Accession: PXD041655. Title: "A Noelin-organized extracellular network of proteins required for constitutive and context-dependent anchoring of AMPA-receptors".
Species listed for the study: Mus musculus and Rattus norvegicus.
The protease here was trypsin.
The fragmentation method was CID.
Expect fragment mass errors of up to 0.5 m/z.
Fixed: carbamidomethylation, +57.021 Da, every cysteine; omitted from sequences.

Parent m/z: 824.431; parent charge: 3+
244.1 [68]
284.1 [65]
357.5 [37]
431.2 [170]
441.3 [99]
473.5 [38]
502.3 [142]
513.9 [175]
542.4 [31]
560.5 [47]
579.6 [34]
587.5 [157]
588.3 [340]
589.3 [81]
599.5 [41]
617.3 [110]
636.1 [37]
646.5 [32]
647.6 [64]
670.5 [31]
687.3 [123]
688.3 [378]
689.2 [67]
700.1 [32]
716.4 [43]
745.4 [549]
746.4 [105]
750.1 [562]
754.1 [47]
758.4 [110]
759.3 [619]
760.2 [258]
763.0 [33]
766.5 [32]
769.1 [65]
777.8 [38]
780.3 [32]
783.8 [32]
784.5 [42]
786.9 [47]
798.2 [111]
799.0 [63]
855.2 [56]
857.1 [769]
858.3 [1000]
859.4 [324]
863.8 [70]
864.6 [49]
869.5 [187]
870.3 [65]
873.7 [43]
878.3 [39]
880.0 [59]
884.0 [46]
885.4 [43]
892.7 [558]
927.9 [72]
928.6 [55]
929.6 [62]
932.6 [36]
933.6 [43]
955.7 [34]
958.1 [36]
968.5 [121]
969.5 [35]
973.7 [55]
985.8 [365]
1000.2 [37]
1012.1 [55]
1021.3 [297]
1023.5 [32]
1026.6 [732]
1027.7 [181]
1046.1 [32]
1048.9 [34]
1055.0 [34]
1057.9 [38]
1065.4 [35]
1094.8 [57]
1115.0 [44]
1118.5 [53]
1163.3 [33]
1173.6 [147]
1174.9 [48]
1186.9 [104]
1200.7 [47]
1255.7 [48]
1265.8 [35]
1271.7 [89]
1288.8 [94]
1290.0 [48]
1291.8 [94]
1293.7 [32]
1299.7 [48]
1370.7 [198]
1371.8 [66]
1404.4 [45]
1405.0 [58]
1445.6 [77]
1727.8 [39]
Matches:
#1 [Formyl]-IAAFADAAVDPIDFPLAPAYAVPK, probable
Modified residues: formylation on the N-terminus
Share of listed intensity explained: 66%
Cleavages seen: 14 of 23
Precursor neutral mass: 2470.271 Da
Peak identities: y2 (244.1), b3 (284.1), b4 (431.2), b5 (502.3), y10(2+) (513.9), y11(2+) (587.5), b6 (617.3), b7 (688.3), b7 M+1 (689.2), y7 (745.4), y7 M+1 (746.4), y14(2+) (750.1), b8 (759.3), b8 M+1 (760.2), y16(2+) (857.1), b9 (858.3), b9 M+1 (859.4), y17(2+) (892.7), y18(2+) (927.9), y9 (929.6), y19(2+) (985.8), y20(2+) (1021.3), y10 (1026.6), y10 M+1 (1027.7), y11 (1173.6), y12-17 (1271.7), y12 (1288.8), y12 M+1 (1290.0)